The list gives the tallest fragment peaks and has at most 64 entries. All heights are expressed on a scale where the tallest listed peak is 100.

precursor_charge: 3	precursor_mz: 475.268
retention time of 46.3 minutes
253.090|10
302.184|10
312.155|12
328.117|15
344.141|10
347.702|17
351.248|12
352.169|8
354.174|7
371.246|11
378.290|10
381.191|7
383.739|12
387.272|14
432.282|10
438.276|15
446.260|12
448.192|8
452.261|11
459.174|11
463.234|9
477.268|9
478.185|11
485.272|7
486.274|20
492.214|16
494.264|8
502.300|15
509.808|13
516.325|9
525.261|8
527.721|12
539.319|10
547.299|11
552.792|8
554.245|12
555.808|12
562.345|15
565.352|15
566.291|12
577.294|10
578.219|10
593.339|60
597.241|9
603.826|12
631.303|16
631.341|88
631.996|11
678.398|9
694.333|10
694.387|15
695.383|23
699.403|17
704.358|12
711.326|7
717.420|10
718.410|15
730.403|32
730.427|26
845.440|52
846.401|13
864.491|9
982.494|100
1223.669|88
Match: SILKHDVEDLVR - 99%
PTMs: none
Elemental formula: C62H106N18O20
Calculated monoisotopic mass: 1422.7831 Da
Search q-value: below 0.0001
Source protein: Transcription termination/antitermination protein NusA (nusA, A0A1M5G7I2)
Organism: Flavobacterium johnsoniae
Observed mass: 1422.782 Da
Residues the ladder does not order: L10-R12
Peak identities: 387.272 y3, 502.300 y4, 631.341 y5, 730.403 y6, 845.440 y7, 982.494 y8, 555.808 y9++, 1223.669 y10, 446.260 y11+++, 694.387 b6, 347.702 b6++, 485.272 y4-NH3, 603.826 y10-NH3++, 562.345 b5-NH3, 381.191 internal-KHD, 459.174 internal-DVED

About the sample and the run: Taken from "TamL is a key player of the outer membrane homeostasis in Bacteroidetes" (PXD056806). The sample analysed here came from Flavobacterium johnsoniae. The sample: medium: CYE medium. The digesting enzyme was trypsin. MS used: timsTOF Pro.